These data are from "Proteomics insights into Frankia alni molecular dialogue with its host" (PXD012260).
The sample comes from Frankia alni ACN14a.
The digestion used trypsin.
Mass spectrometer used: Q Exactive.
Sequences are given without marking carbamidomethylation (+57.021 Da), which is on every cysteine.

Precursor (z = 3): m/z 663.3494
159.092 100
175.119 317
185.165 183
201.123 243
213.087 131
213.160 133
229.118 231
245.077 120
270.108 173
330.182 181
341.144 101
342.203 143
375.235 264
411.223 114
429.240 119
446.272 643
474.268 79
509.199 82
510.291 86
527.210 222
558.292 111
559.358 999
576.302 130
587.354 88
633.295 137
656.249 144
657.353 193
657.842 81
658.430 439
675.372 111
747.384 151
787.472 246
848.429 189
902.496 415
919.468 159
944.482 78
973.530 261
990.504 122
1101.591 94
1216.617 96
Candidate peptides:
1. FSLVEVPDGAADEVIASLR	99%
Theoretical neutral mass: 1987.0262 Da | Matched intensity: 79% | Backbone bonds with an ion: 13 of 18 | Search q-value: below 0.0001 | Protein: RNA helicase (deaD, Q0RTL3) | Protein positions: 571-589 | Precursor neutral mass: 1987.026 Da | Order not fixed by the main ion series: F1-E5, S17-L18
Assignments: y1 175.119; y3 375.235; y4 446.272; y5 559.358; y6 658.430; y7 787.472; y8 902.496; y9 973.530; y11 1101.591; y12 1216.617; b5 576.302; b6 675.372; b9 944.482; b3-H2O 330.182; b5-H2O 558.292; parent-H2O+++ 657.353; int(LV-CO) 185.165; int(SL) 201.123; int(PD) 213.087; int(LV) 213.160; int(VE) 229.118; int(DE) 245.077; int(PDG) 270.108; int(PDGA) 341.144; int(LVE) 342.203; int(PDGAAD) 527.210